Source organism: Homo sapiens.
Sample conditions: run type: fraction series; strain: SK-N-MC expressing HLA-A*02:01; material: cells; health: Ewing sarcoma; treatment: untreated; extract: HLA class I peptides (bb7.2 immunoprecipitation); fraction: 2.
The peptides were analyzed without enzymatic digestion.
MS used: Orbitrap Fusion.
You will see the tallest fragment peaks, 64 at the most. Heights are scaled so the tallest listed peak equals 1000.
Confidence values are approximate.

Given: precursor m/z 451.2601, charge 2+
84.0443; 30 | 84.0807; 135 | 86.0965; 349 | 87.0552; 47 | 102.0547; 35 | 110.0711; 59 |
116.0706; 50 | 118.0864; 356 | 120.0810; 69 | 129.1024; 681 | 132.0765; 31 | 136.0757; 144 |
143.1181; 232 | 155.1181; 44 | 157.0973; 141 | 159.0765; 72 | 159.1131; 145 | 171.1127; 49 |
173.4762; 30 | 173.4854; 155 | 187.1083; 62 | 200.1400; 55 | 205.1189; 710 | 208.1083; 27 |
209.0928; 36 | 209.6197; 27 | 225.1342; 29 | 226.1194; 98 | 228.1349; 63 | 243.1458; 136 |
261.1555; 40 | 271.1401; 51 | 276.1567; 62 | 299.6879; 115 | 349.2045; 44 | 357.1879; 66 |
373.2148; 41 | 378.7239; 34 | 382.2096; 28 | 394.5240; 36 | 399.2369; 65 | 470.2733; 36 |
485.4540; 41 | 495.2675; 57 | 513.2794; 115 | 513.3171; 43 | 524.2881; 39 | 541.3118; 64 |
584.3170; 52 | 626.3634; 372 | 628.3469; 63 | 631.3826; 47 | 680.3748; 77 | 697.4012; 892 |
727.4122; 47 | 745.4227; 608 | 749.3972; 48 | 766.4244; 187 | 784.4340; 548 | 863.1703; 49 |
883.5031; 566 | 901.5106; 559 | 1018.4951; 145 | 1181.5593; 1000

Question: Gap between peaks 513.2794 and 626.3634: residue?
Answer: The observed gap, 113.0840, agrees with the residue mass of leucine or isoleucine (L/I), 113.0841.

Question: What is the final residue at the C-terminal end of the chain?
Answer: V, valine.

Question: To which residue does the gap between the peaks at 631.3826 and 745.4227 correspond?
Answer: The residue matching the gap of 114.0401 is asparagine (N), residue mass 114.0429.

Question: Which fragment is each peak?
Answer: 118.09 y1; 205.12 y2; 276.16 y3; 631.38 y6; 745.42 y7; 373.21 y7 2+; 157.10 b2; 271.14 b3; 399.24 b4; 513.28 b5; 626.36 b6; 697.40 b7; 349.20 b7 2+; 784.43 b8; 187.11 y2-H2O; 727.41 y7-H2O; 382.21 b4-NH3; 495.27 b5-H2O; 680.37 b7-NH3; 766.42 b8-H2O; 129.10 a2; 243.15 a3; 901.51 precursor; 159.08 internal AS; 200.14 internal NI-CO; 228.13 internal NI; 357.19 internal NKN; 470.27 internal NKNI; 84.08 immonium K-NH3; 86.10 immonium L/I; 87.06 immonium N

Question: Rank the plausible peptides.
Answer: GVNKNIASV
Estimated probability: 99%